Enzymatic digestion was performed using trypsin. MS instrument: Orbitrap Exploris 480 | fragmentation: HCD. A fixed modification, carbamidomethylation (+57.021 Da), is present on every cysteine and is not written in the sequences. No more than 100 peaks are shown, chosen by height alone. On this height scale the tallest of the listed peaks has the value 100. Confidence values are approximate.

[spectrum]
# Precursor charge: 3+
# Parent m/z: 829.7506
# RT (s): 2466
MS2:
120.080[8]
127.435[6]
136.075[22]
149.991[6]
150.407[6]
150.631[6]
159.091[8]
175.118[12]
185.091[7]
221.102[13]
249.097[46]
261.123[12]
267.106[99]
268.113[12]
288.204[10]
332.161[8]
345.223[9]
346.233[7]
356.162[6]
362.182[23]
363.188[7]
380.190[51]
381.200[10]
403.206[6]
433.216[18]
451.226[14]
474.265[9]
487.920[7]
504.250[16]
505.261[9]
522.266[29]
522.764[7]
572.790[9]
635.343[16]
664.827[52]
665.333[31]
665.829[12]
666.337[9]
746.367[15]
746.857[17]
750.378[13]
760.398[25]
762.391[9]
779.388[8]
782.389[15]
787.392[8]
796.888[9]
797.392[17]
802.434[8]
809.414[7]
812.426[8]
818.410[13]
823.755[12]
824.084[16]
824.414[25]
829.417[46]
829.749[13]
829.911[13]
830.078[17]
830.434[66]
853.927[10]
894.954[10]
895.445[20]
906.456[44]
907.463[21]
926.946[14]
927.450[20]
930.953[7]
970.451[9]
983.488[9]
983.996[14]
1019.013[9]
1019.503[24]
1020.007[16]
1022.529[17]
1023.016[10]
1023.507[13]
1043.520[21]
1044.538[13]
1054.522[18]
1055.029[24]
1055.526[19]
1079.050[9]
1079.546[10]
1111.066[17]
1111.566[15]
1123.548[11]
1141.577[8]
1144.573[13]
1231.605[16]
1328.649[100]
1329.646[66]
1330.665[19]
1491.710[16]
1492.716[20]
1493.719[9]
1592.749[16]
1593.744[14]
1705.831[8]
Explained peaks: [(175.118, "y1"), (288.204, "y2"), (345.223, "y3"), (474.265, "y4"), (750.378, "y6"), (906.456, "y8"), (1043.520, "y9"), (1144.573, "y10"), (572.790, "y10^2+"), (1231.605, "y11"), (1328.649, "y12"), (664.827, "y12^2+"), (1491.710, "y13"), (746.367, "y13^2+"), (1592.749, "y14"), (796.888, "y14^2+"), (1705.831, "y15"), (926.946, "y16^2+"), (983.488, "y17^2+"), (1019.013, "y18^2+"), (1054.522, "y19^2+"), (1111.066, "y20^2+"), (267.106, "b2"), (380.190, "b3"), (451.226, "b4"), (522.266, "b5"), (635.343, "b6"), (782.389, "b7"), (1022.529, "y19-CH4SO^2+"), (249.097, "b2-H2O"), (362.182, "b3-H2O"), (433.216, "b4-H2O"), (504.250, "b5-H2O"), (1141.577, "b10-H2O"), (823.755, "prec-H2O^3+"), (829.749, "prec^3+"), (185.091, "internal PS"), (261.123, "internal YP"), (332.161, "internal ALM(ox)"), (120.080, "imm. F"), (136.075, "imm. Y"), (363.188, "b3-H2O iso1"), (665.333, "y12^2+ iso1"), (665.829, "y12^2+ iso2"), (797.392, "y14^2+ iso1"), (824.084, "prec-H2O^3+ iso1"), (824.414, "prec-H2O^3+ iso2"), (830.078, "prec^3+ iso1"), (907.463, "y8 iso1"), (927.450, "y16^2+ iso1"), (983.996, "y17^2+ iso1"), (1055.029, "y19^2+ iso1"), (1055.526, "y19^2+ iso2"), (1111.566, "y20^2+ iso1"), (1329.646, "y12 iso1"), (1492.716, "y13 iso1"), (1493.719, "y13 iso2"), (1593.744, "y14 iso1")]
Sequence: EHLAALM(ox)ITYPSTHGVFEEGIR - very strong, 99%
Mods: oxidation on M7 | Chemical formula: C111H171N29O34S | Calculated monoisotopic mass: 2486.2264 Da | Mass error: +1.4 ppm | Cleavages seen: 18 of 21 | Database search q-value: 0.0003 | Observed mass: 2486.230 Da